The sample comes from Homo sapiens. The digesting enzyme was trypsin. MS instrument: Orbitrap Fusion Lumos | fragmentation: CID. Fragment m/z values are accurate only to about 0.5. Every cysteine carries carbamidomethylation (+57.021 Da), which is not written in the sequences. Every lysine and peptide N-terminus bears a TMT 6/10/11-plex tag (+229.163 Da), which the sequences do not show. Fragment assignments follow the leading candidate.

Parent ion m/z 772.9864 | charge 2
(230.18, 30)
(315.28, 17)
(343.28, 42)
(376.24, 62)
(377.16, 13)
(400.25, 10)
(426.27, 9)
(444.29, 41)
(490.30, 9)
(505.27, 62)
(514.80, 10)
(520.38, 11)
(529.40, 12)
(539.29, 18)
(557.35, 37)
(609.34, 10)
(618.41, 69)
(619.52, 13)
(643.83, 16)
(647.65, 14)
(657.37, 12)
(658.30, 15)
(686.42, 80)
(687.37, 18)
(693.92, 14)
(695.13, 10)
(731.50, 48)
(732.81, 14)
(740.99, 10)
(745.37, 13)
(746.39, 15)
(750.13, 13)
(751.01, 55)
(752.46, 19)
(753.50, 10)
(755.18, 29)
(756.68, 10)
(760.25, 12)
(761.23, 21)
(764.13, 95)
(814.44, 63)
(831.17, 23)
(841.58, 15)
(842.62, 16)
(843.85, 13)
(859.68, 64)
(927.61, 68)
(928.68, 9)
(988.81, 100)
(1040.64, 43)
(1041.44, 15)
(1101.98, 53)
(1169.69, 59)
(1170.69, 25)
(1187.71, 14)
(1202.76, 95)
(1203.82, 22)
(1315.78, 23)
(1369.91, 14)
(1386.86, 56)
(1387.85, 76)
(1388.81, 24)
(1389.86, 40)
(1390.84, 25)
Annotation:
* 1202.76 = y8
* 764.13 = precursor-18^2+
* 686.42 = b4
* 618.41 = y3
* 927.61 = b6
* 859.68 = y5
* 814.44 = b5
* 505.27 = y2
* 376.24 = y1
* 1169.69 = b8
* 731.50 = y4
* 1040.64 = b7
* 343.28 = b1
* 444.29 = b2
* 557.35 = b3
* 1170.69 = b8 isotope
* 1203.82 = y8 isotope
* 687.37 = b4 isotope
* 539.29 = b3-18
* 315.28 = a1
* 841.58 = y5-18
* 377.16 = y1 isotope
* 619.52 = y3 isotope
* 529.40 = a3
* 928.68 = b6 isotope
* 426.27 = b2-18
ID: LTIEQLLEK
Certainty: very high
Lower-ranked matches: -
Modifications: only the fixed ones; Elemental formula: C65[13C]8H127N13[15N]2O20; Calculated monoisotopic mass: 1543.9591 Da; Precursor mass error: -0.5 ppm; Intensity explained: 56%; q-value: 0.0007; Protein match: Inter-alpha-trypsin inhibitor heavy chain H3 (ITIH3, Q06033); Residues: 561-569; Termini: one end was not made by the enzyme; Stretches of unproven order: none